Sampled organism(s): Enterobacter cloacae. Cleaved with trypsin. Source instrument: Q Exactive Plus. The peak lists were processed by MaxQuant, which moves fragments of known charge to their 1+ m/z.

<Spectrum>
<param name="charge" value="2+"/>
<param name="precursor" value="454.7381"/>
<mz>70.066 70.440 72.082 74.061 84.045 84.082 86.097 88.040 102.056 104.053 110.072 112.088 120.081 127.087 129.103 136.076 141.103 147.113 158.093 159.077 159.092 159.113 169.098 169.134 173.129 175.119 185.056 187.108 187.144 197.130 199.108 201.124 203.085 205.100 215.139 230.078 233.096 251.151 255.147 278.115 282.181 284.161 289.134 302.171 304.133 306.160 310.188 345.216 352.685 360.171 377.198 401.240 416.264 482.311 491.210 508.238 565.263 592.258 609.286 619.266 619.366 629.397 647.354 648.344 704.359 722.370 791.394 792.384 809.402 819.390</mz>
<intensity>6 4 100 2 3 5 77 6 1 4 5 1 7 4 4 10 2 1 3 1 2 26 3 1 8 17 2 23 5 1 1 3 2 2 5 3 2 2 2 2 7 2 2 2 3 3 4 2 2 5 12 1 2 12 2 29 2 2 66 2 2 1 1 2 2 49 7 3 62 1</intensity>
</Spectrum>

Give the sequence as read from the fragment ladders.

The uncharged mass of the precursor at m/z 454.7381 (2+) is 907.462 Da.

Beginning at water plus a proton (19.018), read the y ions from the C-terminus:
y1 175.119: +156.101 = R
y2 306.160: +131.041 = M
y3 377.198: +71.038 = A
y4 508.238: +131.040 = M
y5 609.286: +101.048 = T
y6 722.370: +113.084 = L/I
y7 809.402: +87.032 = S
Subtract the last y ion from the whole peptide (MH+): 99.07 = V

Starting from a proton (1.007), the b series reads from the N-terminus:
b2 187.108: +186.101 = a mass that would fit S + V
b4 401.240: +214.132 = a mass that would fit L/I + T

So the match is VSLTMAMR, and its mass works out to 907.462 Da. Note that the steps do not separate L from I.

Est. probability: 0.99
Peak annotations:
* 72.082 = imm. V
* 86.097 = imm. L/I
* 609.286 = y5
* 809.402 = y7
* 722.370 = y6
* 508.238 = y4
* 159.113 = a2
* 187.108 = b2
* 175.119 = y1
* 377.198 = y3
* 173.129 = internal-SL-CO
* 791.394 = y7-H2O
* 282.181 = b3-H2O
* 187.144 = internal-LT-CO
* 360.171 = y3-NH3
* 215.139 = internal-LT
* 104.053 = imm. M
* 169.098 = b2-H2O
* 306.160 = y2
* 304.133 = internal-TMA
* 201.124 = internal-SL
* 158.093 = y1-NH3
* 289.134 = y2-NH3
* 704.359 = y6-H2O
* 203.085 = internal-MA
* 284.161 = internal-SLT-H2O
* 302.171 = internal-SLT
* 352.685 = y6-H2O^2+
* 233.096 = internal-TM
* 205.100 = internal-TM-CO
* 592.258 = y5-NH3
* 491.210 = y4-NH3
* 74.061 = imm. T
* 112.088 = imm. R-NH3
* 401.240 = b4
* 197.130 = internal-LT-H2O